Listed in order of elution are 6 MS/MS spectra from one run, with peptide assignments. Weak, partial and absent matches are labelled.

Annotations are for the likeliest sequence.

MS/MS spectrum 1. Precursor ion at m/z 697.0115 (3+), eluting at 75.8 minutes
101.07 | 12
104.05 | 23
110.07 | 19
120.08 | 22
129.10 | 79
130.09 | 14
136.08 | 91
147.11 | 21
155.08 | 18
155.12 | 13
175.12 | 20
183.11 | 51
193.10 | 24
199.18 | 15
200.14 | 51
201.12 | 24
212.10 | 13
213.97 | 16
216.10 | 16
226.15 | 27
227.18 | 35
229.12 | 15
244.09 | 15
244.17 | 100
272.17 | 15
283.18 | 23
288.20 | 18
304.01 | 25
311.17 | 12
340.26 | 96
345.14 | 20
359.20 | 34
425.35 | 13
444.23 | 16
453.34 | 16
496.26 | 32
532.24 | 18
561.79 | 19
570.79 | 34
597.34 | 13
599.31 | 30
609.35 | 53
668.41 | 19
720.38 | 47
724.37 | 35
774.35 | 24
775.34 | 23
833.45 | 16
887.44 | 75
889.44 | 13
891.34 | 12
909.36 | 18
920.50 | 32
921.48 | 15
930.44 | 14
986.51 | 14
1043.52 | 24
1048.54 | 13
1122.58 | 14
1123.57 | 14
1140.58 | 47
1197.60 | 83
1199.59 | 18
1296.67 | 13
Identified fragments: a1 = 101.07; imm(H) = 110.07; imm(Y) = 136.08; internal GP = 155.08; y1 = 175.12; a2 = 200.14; internal EV-CO = 201.12; internal GPG = 212.10; internal TN = 216.10; internal EV = 229.12; internal NE = 244.09; y2 = 272.17; internal VGPG = 311.17; internal TNE = 345.14; y3 = 359.20; y7++ = 444.23; y4 = 496.26; b5-NH3 = 532.24; y10-H2O++ = 561.79; y10++ = 570.79; y11++ = 599.31; y5 = 609.35; y6 = 724.37; b7-H2O = 774.35; y7 = 887.44; b9-H2O = 930.44; y8 = 986.51; y9 = 1043.52; y10 = 1140.58; y11 = 1197.60; y12 = 1296.67
Call: QVGYTNEVGPGVYDIHSPR selected as M+1 99%
PTMs: none

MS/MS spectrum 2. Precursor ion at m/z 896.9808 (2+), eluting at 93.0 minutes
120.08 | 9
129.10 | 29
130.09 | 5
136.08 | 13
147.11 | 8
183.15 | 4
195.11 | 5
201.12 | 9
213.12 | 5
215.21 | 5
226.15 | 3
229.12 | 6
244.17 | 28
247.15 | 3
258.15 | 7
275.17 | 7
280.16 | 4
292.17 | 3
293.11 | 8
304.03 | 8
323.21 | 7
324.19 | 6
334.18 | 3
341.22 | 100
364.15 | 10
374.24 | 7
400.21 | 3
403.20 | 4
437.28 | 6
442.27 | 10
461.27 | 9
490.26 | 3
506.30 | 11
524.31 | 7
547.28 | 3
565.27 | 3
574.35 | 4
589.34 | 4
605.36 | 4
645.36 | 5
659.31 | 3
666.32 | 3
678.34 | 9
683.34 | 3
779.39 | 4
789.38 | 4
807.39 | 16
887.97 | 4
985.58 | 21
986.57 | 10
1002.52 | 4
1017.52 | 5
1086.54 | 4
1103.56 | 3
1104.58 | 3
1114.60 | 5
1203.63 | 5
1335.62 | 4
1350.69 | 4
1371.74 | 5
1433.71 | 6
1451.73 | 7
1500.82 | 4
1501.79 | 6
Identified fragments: imm(F) = 120.08; y1-H2O = 129.10; y1-NH3 = 130.09; imm(Y) = 136.08; y1 = 147.11; internal PP = 195.11; internal SL = 201.12; y2-H2O = 226.15; y2 = 244.17; internal VF = 247.15; internal GSL = 258.15; b2 = 292.17; internal YE = 293.11; y3-H2O = 323.21; y3-NH3 = 324.19; internal SVF = 334.18; y3 = 341.22; b3-H2O = 403.20; y4 = 442.27; b5 = 565.27; y5 = 589.34; internal PISVFT = 645.36; b6 = 678.34; b7-H2O = 789.38; b7 = 807.39; p-NH3++ = 887.97; y9 = 985.58; b9 = 1017.52; b10-H2O = 1086.54; b10 = 1104.58; y10 = 1114.60; b11 = 1203.63; b12 = 1350.69; y13 = 1371.74; b13-H2O = 1433.71; b13 = 1451.73; y14 = 1500.82
Call: KYEGSLEPISVFTPPK selected as M+1 99%
PTMs: none

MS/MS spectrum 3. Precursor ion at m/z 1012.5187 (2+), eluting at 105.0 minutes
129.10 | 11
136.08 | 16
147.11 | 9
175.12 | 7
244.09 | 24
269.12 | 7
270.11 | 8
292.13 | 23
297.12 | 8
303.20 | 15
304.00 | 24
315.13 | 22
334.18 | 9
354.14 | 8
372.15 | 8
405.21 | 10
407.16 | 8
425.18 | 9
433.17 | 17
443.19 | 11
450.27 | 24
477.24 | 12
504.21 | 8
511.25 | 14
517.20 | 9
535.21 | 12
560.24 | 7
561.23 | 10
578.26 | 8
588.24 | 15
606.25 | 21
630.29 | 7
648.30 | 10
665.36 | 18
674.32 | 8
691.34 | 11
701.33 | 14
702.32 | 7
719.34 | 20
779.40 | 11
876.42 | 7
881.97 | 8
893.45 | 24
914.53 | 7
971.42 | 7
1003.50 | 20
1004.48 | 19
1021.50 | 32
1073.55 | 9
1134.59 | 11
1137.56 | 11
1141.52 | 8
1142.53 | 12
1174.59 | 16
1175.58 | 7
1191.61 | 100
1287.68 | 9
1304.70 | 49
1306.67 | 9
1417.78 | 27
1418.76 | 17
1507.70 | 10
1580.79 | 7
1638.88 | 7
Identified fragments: y1-H2O = 129.10; imm(Y) = 136.08; y1 = 147.11; internal GAD = 244.09; internal AGY = 292.13; b4-H2O = 297.12; y3 = 303.20; b4 = 315.13; internal GYL = 334.18; internal AGYL = 405.21; internal DAGY = 407.16; b6-H2O = 425.18; b6 = 443.19; y4 = 450.27; a7 = 578.26; b7-H2O = 588.24; b7 = 606.25; y6 = 665.36; a8 = 691.34; b8-H2O = 701.33; b8 = 719.34; y7 = 779.40; y8-NH3 = 876.42; y8 = 893.45; p-NH3++ = 1003.50; y9-NH3 = 1004.48; y9 = 1021.50; y10 = 1134.59; y11-NH3 = 1174.59; y11 = 1191.61; y12-NH3 = 1287.68; y12 = 1304.70; y13 = 1417.78
Call: AGADAGYLIGIQNNSQFGVK selected as M+1 95%
PTMs: none

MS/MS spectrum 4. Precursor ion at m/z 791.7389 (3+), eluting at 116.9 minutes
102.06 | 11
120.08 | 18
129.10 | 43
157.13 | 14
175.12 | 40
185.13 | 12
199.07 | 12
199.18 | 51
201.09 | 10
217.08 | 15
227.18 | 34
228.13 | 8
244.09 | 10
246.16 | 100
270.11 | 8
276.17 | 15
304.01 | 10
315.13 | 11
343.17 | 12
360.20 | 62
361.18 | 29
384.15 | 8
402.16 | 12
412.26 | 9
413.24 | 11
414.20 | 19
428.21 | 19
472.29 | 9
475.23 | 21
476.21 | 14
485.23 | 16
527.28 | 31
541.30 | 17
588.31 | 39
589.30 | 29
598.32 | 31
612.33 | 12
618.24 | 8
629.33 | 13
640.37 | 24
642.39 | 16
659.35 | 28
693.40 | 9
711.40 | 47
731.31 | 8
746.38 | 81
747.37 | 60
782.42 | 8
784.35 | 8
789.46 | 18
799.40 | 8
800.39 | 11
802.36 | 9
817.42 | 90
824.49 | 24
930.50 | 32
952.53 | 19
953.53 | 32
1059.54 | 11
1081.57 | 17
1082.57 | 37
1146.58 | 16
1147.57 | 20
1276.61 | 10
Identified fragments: imm(E) = 102.06; internal IA-CO = 157.13; y1 = 175.12; internal IA = 185.13; internal ES-H2O = 199.07; a2 = 199.18; internal AE = 201.09; internal ES = 217.08; b2 = 227.18; internal GAV = 228.13; internal ADG = 244.09; y2 = 246.16; internal ADGA = 315.13; y3 = 360.20; b4 = 413.24; internal ALDN = 414.20; y4 = 475.23; b6 = 541.30; y5 = 588.31; b7 = 640.37; y6 = 659.35; b8-H2O = 693.40; b8 = 711.40; y7 = 746.38; y8-H2O = 799.40; y8-NH3 = 800.39; y8 = 817.42; b9 = 824.49; y9 = 930.50; y10 = 1059.54; y11 = 1146.58
Call: IIADGAVAIGGSAESEIASALDNAR selected as M+2 90%
PTMs: none

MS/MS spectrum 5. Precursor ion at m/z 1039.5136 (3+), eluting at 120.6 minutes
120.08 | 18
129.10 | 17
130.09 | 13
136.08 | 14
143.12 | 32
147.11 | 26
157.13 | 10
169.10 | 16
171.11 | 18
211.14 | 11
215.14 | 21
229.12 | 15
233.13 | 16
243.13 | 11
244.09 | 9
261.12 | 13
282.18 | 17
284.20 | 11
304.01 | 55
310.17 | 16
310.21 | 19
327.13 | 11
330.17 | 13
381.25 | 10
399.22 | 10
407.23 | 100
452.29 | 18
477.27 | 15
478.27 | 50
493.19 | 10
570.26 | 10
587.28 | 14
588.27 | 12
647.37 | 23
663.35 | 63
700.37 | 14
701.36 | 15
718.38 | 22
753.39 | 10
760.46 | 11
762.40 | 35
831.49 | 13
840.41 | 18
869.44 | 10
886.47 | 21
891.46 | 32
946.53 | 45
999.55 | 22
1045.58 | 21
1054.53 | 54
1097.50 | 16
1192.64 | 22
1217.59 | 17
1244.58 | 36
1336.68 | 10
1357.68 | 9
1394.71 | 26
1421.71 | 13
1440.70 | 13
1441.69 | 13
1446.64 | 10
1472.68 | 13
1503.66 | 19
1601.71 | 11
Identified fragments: imm(F) = 120.08; y1-H2O = 129.10; y1-NH3 = 130.09; imm(Y) = 136.08; internal VA-CO = 143.12; y1 = 147.11; internal PA = 169.10; internal VA = 171.11; b2 = 215.14; internal ID = 229.12; internal PY-CO = 233.13; internal IE = 243.13; internal EN = 244.09; internal PY = 261.12; internal PAI = 282.18; internal AIV = 284.20; y2 = 310.17; b3-H2O = 310.21; internal YY = 327.13; internal PAIV = 381.25; internal VAID = 399.22; y3 = 407.23; internal PAIVA = 452.29; y4 = 478.27; y6 = 663.35; b6-H2O = 700.37; b6-NH3 = 701.36; b6 = 718.38; y7 = 762.40; b8-NH3 = 869.44; b8 = 886.47; y8 = 891.46; b9 = 999.55; y9 = 1054.53; y10 = 1217.59; y12 = 1446.64; y13 = 1503.66
Call: LTIENFPAIVAIDSQGN[+0.9840]NYYEVGQAPYK selected as M+1 50% / LTIENFPAIVAIDSQGNN[+0.9840]YYEVGQAPYK selected as M+1 40%

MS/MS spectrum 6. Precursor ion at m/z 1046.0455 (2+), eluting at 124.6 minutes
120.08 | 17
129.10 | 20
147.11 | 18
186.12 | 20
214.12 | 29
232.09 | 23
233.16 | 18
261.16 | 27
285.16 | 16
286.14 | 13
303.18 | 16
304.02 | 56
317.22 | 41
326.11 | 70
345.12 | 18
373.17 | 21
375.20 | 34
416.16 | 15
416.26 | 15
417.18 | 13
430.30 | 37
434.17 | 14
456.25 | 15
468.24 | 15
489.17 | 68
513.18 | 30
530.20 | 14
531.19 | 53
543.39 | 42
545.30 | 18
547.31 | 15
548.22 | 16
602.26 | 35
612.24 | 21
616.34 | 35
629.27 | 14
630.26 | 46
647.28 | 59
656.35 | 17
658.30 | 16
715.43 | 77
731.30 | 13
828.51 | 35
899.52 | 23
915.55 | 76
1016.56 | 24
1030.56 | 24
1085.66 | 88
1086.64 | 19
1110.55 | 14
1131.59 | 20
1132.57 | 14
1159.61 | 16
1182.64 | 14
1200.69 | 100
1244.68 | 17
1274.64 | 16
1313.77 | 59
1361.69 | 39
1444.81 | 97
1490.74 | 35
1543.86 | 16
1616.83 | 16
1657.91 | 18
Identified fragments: y1-H2O = 129.10; y1 = 147.11; internal NV-CO = 186.12; internal NV = 214.12; b3 = 232.09; internal ANV = 285.16; internal IN[+0.9840]G = 286.14; y3 = 317.22; b4-H2O = 345.12; internal N[+0.9840]GIS = 373.17; b5-H2O = 416.16; internal MIN[+0.9840]G = 417.18; y4 = 430.30; b5 = 434.17; b6-H2O = 530.20; b6-NH3 = 531.19; y5 = 543.39; b6 = 548.22; b7-H2O = 629.27; b7-NH3 = 630.26; b7 = 647.28; y7 = 715.43; y8 = 828.51; y9 = 915.55; y11 = 1085.66; y12 = 1200.69; y13 = 1313.77; y14 = 1444.81; y15 = 1543.86; y16 = 1657.91
Call: SGSMANVMIN[+0.9840]GISIGDIIGIK 98%
PTMs: deamidation on N10

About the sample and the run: The sample was obtained from Helicobacter cinaedi CCUG 18818 = ATCC BAA-847. The sample: strain: ATCC BAA-847. The digesting enzyme was trypsin. Source instrument: Q Exactive HF.